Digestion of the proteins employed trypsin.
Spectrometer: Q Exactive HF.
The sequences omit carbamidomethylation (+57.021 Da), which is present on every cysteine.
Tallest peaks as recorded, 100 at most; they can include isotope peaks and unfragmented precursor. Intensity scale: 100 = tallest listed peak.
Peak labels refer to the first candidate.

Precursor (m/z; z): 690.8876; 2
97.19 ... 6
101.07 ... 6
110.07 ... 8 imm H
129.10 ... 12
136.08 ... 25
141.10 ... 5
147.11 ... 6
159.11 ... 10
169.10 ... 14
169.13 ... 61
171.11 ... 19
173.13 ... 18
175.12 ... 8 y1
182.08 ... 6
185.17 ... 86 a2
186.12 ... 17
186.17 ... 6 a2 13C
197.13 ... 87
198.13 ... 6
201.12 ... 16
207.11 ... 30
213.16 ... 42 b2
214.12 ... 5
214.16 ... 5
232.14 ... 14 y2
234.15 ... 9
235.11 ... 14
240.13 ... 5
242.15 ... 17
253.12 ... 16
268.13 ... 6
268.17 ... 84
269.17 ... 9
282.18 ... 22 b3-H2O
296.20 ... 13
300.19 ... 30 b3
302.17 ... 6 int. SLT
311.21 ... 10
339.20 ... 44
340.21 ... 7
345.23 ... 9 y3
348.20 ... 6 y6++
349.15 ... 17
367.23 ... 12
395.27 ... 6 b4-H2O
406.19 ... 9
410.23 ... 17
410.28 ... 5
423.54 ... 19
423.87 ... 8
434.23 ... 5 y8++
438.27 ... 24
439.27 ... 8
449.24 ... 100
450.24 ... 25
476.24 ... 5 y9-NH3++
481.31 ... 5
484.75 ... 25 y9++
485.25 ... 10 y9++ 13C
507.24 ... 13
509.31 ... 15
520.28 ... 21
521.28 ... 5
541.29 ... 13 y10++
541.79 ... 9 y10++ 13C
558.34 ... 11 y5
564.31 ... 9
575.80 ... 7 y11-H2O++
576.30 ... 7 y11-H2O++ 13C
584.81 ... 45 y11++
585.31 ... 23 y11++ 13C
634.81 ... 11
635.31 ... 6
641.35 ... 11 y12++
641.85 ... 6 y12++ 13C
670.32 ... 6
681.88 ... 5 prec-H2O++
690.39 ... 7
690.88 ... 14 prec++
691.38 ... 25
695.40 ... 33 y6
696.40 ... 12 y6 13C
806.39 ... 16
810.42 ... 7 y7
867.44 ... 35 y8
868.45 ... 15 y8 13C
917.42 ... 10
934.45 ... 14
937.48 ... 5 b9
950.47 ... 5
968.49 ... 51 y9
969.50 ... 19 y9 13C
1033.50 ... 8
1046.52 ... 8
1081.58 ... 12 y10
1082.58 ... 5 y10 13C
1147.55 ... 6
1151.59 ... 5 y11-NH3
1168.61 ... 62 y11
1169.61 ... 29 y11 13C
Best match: VISLTGDHNVIGR, very high
Modified residues: none
Formula: C59H101N19O19
Calculated mass: 1379.7521 Da
Precursor error: +6.2 ppm
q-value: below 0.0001
Neutral mass: 1379.761 Da
Residues the ladder does not order: none